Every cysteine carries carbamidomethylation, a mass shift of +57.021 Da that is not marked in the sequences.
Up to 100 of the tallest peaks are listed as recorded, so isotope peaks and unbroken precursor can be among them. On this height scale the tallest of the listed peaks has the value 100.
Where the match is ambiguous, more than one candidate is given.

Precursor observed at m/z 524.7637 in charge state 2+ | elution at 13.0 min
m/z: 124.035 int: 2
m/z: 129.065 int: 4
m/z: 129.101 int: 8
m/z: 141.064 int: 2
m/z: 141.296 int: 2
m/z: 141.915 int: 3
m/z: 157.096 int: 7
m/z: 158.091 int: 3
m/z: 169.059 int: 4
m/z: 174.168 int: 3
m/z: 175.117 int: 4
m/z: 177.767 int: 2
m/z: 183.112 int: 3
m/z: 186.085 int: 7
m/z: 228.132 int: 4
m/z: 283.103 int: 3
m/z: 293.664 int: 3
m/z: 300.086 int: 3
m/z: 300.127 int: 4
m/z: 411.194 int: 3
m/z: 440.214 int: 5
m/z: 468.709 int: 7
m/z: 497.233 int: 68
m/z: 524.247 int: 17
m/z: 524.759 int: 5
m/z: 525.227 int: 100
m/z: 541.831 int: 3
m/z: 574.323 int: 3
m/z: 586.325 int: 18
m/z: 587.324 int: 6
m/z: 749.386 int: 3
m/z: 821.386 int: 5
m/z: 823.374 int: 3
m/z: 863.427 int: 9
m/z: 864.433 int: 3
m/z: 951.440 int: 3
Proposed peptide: GQNYPVSQR [near certain, 98%]
Modified residues: none
Chemical formula: C44H69N15O15
Error: +2.9 ppm
Bond coverage: 4 of 8
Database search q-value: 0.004
Protein match: Neuroglian (sax-7, Q53U87)
Position in protein: 1241-1249
Protein's organism: Caenorhabditis elegans
Annotated peaks: 175.117 = y1, 586.325 = y5, 293.664 = y5²⁺, 749.386 = y6, 863.427 = y7, 186.085 = b2, 300.127 = b3, 169.059 = b2-NH3, 283.103 = b3-NH3, 158.091 = a2, 524.759 = p²⁺, 587.324 = y5 isotope, 864.433 = y7 isotope

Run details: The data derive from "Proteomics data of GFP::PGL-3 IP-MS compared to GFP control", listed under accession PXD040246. In terms of species, the sample is from Caenorhabditis elegans. Recorded for this sample: material: embryos; treatment: heat stress (26 °C); extract: GFP-Trap immunoprecipitation. Cleavage enzyme: trypsin. Mass spectrometer Orbitrap Exploris 480, fragmentation HCD.